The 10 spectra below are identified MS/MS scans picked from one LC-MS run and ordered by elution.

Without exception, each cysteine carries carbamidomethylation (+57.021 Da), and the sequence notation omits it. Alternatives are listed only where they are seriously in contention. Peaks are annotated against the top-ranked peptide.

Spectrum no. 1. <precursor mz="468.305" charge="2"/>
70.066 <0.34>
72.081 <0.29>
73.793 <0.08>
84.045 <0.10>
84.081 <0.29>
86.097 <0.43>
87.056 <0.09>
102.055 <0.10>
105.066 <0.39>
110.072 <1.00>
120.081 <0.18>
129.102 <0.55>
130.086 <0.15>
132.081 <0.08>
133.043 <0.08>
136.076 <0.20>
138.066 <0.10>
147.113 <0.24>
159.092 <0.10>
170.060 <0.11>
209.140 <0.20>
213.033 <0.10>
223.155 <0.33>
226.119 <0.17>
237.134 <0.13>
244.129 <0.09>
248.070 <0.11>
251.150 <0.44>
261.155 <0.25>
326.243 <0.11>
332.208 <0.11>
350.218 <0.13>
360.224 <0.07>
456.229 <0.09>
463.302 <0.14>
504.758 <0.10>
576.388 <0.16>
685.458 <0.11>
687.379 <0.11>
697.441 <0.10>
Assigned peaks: 147.113 y(1) | 261.155 y(2) | 360.224 y(3) | 685.458 y(6) | 251.150 b(2) | 350.218 b(3) | 463.302 b(4) | 576.388 b(5) | 129.102 y(1)-18 | 130.086 y(1)-17 | 244.129 y(2)-17 | 332.208 b(3)-18 | 223.155 a(2) | 326.243 internal-LVI | 72.081 immonium V | 84.081 immonium K-17 | 86.097 immonium L/I | 87.056 immonium N | 110.072 immonium H
Assignment: HLVILVNK
Estimated confidence: secure, 99%
Protein: Tr-type G domain-containing protein (NEMVEDRAFT_v1g85083, A7RKR5)
Measured neutral mass: 934.595 Da

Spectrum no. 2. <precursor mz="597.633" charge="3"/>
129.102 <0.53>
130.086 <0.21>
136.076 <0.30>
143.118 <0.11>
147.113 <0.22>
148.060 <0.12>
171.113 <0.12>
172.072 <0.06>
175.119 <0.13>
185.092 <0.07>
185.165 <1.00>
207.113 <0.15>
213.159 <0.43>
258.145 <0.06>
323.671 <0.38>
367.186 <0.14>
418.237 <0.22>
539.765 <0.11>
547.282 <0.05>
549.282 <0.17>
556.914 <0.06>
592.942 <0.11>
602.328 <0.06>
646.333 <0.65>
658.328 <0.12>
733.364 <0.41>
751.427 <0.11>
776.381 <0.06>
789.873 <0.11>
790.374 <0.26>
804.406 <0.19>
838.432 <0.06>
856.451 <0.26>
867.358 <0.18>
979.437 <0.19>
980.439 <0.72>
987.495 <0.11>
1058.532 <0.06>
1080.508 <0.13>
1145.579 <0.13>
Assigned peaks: 175.119 y(1) | 418.237 y(4) | 549.282 y(5) | 646.333 y(6) | 323.671 y(6)^2+ | 733.364 y(7) | 367.186 y(7)^2+ | 804.406 y(8) | 789.873 y(15)^2+ | 213.159 b(2) | 856.451 b(8) | 987.495 b(9) | 1058.532 b(10) | 1145.579 b(11) | 838.432 b(8)-18 | 185.165 a(2) | 185.092 internal-PS
Assignment: VLSREPSSMASPMSVGR
Estimated confidence: secure, 99%
Protein: mitogen-activated protein kinase kinase (NEMVEDRAFT_v1g91949, A7RSF4)
Measured neutral mass: 1789.877 Da

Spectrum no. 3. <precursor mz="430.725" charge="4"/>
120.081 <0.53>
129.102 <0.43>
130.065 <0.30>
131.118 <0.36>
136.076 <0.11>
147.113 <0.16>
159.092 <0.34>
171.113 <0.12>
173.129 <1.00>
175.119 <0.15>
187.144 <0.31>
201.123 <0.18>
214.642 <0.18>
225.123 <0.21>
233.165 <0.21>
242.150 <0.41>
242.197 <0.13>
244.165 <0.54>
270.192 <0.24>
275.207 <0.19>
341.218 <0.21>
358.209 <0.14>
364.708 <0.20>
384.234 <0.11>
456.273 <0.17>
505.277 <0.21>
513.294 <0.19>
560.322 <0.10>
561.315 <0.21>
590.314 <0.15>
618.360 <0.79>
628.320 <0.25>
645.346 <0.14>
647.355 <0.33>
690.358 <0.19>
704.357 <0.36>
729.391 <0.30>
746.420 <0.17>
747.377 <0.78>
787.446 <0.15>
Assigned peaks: 147.113 y(1) | 275.207 y(2) | 590.314 y(5) | 704.357 y(6) | 270.192 b(2) | 456.273 b(3) | 513.294 b(4) | 628.320 b(5) | 129.102 y(1)-18 | 242.197 a(2) | 120.081 immonium F | 159.092 immonium W
Assignment: RLWGDQFINAEDKK
Estimated confidence: secure, 99%
Protein: Tr-type G domain-containing protein (NEMVEDRAFT_v1g162182, A7RSB9)
Measured neutral mass: 1718.871 Da

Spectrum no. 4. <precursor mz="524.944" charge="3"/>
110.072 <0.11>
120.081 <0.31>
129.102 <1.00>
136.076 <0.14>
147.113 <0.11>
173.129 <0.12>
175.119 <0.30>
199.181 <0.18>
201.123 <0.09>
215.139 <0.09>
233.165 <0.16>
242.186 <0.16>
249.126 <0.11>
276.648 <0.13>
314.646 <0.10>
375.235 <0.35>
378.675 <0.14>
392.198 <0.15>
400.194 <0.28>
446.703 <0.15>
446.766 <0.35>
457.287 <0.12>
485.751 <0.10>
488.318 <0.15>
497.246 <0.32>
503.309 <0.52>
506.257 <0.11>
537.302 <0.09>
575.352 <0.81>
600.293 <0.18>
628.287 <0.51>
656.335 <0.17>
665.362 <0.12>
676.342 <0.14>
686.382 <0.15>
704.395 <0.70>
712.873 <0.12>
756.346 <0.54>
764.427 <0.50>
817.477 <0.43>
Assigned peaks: 175.119 y(1) | 375.235 y(3) | 488.318 y(4) | 575.352 y(5) | 704.395 y(6) | 817.477 y(7) | 400.194 b(3) | 497.246 b(4) | 249.126 b(4)^2+ | 628.287 b(5) | 314.646 b(5)^2+ | 756.346 b(6) | 378.675 b(6)^2+ | 686.382 y(6)-18 | 600.293 a(5) | 173.129 internal-SL-28 | 201.123 internal-SL
Assignment: NREPMQLESLSIR
Estimated confidence: secure, 99%
Measured neutral mass: 1571.810 Da

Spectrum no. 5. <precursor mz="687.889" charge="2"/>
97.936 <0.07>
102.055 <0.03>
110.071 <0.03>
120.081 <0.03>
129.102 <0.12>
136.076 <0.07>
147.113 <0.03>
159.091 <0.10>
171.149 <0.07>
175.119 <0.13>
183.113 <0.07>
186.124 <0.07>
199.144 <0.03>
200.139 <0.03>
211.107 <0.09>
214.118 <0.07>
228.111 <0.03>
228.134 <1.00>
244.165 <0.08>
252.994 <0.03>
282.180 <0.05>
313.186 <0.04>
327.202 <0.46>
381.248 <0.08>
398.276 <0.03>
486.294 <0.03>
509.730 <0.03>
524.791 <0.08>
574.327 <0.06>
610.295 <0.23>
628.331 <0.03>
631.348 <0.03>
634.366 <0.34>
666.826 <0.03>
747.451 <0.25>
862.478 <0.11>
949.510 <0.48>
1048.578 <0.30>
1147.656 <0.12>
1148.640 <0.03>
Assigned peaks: 175.119 y(1) | 634.366 y(5) | 747.451 y(6) | 862.478 y(7) | 949.510 y(8) | 1048.578 y(9) | 524.791 y(9)^2+ | 1147.656 y(10) | 574.327 y(10)^2+ | 631.348 y(11)^2+ | 228.134 b(2) | 327.202 b(3) | 628.331 b(6) | 211.107 b(2)-17 | 200.139 a(2) | 171.149 internal-VV-28 | 186.124 internal-NV-28 | 199.144 internal-VV | 214.118 internal-NV | 313.186 internal-NVV | 120.081 immonium F
Assignment: LNVVSDIPFSKR
Estimated confidence: secure, 99%
Protein: Large ribosomal subunit protein eL22 (NEMVEDRAFT_v1g124889, A7SNH4)
Measured neutral mass: 1373.763 Da

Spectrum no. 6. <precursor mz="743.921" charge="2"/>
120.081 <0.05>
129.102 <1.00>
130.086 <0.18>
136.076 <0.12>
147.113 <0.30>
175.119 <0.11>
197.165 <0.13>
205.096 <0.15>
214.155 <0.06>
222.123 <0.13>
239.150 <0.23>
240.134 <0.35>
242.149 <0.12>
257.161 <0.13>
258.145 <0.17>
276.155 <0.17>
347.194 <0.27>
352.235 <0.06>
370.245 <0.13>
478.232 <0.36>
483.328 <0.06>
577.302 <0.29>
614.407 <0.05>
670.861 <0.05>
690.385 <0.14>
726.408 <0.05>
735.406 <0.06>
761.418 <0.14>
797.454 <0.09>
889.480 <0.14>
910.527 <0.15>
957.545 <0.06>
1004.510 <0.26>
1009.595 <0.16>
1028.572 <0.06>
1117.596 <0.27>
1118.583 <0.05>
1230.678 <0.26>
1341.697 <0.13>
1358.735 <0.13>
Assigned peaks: 147.113 y(1) | 276.155 y(2) | 347.194 y(3) | 478.232 y(4) | 577.302 y(5) | 690.385 y(6) | 761.418 y(7) | 889.480 y(8) | 1004.510 y(9) | 1117.596 y(10) | 1230.678 y(11) | 1358.735 y(12) | 257.161 b(2) | 370.245 b(3) | 483.328 b(4) | 726.408 b(6) | 797.454 b(7) | 910.527 b(8) | 1009.595 b(9) | 670.861 b(12)^2+ | 129.102 y(1)-18 | 130.086 y(1)-17 | 258.145 y(2)-18 | 1341.697 y(12)-17 | 239.150 b(2)-18 | 240.134 b(2)-17 | 352.235 b(3)-18 | 735.406 p-17^2+ | 214.155 internal-QL-28 | 242.149 internal-QL
Assignment: KQLLDQAIVMAEK
Estimated confidence: secure, 99%
Protein: Dolichyl-diphosphooligosaccharide--protein glycosyltransferase subunit 1 (NEMVEDRAFT_v1g241029, A7RVR9)
Measured neutral mass: 1485.827 Da

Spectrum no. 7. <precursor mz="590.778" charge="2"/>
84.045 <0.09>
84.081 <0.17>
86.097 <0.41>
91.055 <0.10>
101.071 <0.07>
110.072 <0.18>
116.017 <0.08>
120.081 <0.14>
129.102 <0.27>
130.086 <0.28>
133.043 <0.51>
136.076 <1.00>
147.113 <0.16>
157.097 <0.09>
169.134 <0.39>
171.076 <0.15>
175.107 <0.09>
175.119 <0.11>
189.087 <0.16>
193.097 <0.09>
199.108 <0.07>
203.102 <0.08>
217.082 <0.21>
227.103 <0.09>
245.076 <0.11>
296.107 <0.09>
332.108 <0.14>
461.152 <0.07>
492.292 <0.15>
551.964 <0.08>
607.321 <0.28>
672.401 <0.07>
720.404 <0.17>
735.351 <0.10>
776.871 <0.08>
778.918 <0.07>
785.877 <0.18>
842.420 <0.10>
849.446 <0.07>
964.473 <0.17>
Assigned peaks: 175.119 y(1) | 492.292 y(4) | 607.321 y(5) | 720.404 y(6) | 849.446 y(7) | 964.473 y(8) | 217.082 b(2) | 332.108 b(3) | 461.152 b(4) | 189.087 a(2) | 84.045 immonium E-18 | 86.097 immonium L/I | 120.081 immonium F
Assignment: TDDEIDAFVR
Estimated confidence: secure, 99%
Protein: Glucose-methanol-choline oxidoreductase N-terminal domain-containing protein (NEMVEDRAFT_v1g112198, A7SBJ6)
Measured neutral mass: 1179.541 Da

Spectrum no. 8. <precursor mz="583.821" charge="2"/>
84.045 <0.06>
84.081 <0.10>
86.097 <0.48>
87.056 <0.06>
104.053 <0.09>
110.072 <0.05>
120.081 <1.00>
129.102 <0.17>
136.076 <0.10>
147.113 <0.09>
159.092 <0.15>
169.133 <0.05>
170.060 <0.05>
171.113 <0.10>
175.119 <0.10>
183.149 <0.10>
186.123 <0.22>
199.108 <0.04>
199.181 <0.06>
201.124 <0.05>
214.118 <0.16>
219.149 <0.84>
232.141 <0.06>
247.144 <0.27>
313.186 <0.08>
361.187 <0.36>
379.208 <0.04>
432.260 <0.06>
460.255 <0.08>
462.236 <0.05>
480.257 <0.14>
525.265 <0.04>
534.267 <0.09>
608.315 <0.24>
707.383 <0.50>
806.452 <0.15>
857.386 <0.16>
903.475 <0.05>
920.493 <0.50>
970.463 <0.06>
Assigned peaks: 175.119 y(1) | 232.141 y(2) | 379.208 y(3) | 480.257 y(4) | 608.315 y(5) | 707.383 y(6) | 806.452 y(7) | 920.493 y(8) | 247.144 b(2) | 361.187 b(3) | 460.255 b(4) | 903.475 y(8)-17 | 219.149 a(2) | 432.260 a(4) | 186.123 internal-VN-28 | 214.118 internal-VN | 313.186 internal-VNV | 84.045 immonium Q-17 | 87.056 immonium N | 120.081 immonium F
Assignment: FVNVVQTFGR
Estimated confidence: secure, 99%
Protein: Ubiquitin-like domain-containing protein (NEMVEDRAFT_v1g193152, A7SSR0)
Measured neutral mass: 1165.627 Da

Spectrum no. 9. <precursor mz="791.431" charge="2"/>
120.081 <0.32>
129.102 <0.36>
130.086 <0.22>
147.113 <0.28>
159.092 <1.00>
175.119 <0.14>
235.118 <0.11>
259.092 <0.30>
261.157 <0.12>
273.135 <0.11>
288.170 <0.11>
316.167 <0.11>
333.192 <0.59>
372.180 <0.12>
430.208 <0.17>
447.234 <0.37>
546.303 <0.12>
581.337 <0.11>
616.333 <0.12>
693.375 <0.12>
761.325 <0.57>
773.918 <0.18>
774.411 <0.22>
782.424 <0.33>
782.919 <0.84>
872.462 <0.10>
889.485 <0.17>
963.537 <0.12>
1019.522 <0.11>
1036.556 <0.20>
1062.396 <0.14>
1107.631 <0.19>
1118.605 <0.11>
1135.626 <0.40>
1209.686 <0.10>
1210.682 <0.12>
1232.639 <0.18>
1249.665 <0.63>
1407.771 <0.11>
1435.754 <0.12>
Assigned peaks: 147.113 y(1) | 333.192 y(2) | 447.234 y(3) | 546.303 y(4) | 693.375 y(5) | 889.485 b(8) | 1036.556 b(9) | 1135.626 b(10) | 1249.665 b(11) | 1435.754 b(12) | 129.102 y(1)-18 | 130.086 y(1)-17 | 316.167 y(2)-17 | 430.208 y(3)-17 | 872.462 b(8)-17 | 1019.522 b(9)-17 | 1118.605 b(10)-17 | 1232.639 b(11)-17 | 616.333 b(11)-18^2+ | 1107.631 a(10) | 782.424 p-18^2+ | 782.919 p-17^2+ | 120.081 immonium F | 159.092 immonium W
Assignment: QAGSIRYIFVNWK
Estimated confidence: probable, 90%
Protein: Vitellogenin (NEMVEDRAFT_v1g205229, A7S177)
Measured neutral mass: 1580.847 Da

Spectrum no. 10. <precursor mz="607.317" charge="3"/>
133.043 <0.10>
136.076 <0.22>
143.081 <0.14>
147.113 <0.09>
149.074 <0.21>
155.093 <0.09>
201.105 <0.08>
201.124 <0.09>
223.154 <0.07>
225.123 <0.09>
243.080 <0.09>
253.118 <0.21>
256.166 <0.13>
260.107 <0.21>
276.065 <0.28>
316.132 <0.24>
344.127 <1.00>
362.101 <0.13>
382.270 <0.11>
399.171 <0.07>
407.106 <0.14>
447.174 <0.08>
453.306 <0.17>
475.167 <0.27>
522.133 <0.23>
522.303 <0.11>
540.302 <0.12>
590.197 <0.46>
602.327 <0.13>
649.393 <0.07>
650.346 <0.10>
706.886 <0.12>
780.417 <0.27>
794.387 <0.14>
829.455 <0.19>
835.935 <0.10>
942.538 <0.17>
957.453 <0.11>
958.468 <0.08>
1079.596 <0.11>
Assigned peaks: 602.327 y(6) | 829.455 y(8) | 942.538 y(9) | 1079.596 y(10) | 540.302 y(10)^2+ | 650.346 y(12)^2+ | 706.886 y(13)^2+ | 780.417 y(14)^2+ | 260.107 b(2) | 835.935 y(15)-17^2+ | 243.080 b(2)-17 | 136.076 immonium Y
Assignment: MQFLGYHLNIAEVGAR via the M+1 peak
Estimated confidence: probable, 90%
Measured neutral mass: 1818.929 Da (M+1 peak)

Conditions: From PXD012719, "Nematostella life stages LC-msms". The biological material was derived from Nematostella vectensis. Proteins were proteolysed with trypsin. MS/MS on Q Exactive, fragmentation by HCD.